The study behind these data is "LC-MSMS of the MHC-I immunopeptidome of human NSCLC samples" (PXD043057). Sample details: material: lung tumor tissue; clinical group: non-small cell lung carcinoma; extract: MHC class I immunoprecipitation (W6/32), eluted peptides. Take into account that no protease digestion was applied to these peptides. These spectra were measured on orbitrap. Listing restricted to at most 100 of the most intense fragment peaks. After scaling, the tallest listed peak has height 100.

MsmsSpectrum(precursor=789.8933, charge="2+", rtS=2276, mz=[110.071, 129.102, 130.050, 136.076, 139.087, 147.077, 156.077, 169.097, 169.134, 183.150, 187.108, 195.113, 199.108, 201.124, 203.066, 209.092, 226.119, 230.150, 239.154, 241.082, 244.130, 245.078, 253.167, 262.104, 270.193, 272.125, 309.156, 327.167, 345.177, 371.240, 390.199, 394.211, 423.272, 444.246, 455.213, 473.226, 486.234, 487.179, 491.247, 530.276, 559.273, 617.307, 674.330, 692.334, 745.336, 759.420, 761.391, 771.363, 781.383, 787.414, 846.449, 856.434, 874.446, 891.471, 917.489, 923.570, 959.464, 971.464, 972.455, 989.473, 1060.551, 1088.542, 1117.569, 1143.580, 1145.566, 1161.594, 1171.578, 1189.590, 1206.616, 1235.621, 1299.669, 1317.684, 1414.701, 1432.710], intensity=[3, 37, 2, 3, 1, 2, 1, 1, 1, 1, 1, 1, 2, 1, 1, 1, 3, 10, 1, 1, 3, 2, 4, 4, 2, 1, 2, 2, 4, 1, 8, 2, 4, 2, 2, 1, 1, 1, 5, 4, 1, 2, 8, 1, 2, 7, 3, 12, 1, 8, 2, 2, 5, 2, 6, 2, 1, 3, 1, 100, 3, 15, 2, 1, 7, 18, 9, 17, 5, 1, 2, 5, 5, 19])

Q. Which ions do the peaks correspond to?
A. 147.077 y(1) +Q; 262.104 y(2) +D; 390.199 y(3) +K; 491.247 y(4) +T; 270.193 b(2) +LR; 530.276 b(4) +ME; 617.307 b(5) +S; 674.330 b(6) +G; 787.414 b(7) +L; 394.211 b(7)(2+); 874.446 b(8) +S; 989.473 b(9) +D; 1088.542 b(10) +V; 1189.590 b(11) +T; 1317.684 b(12) +K; 1432.710 b(13) +D; 130.050 y(1)-17; 245.078 y(2)-17; 473.226 y(9)-17(2+); 253.167 b(2)-17; 856.434 b(8)-18; 971.464 b(9)-18; 972.455 b(9)-17; 486.234 b(9)-18(2+); 1171.578 b(11)-18; 1299.669 b(12)-18; 1414.701 b(13)-18; 759.420 a(7); 846.449 a(8); 1060.551 a(10); 1161.594 a(11); 781.383 p-17(2+); 201.124 int(LS); 203.066 int(SD); 230.150 int(TK); 244.130 int(KD); 327.167 int(TKD-18); 345.177 int(TKD); 444.246 int(DVTK)

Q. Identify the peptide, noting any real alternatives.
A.
1. LRMESGLSDVTKDQ (confidence 99%)

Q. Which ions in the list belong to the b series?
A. b2, b4, b5, b6, b7, b8, b9, b10, b11, b12 and b13.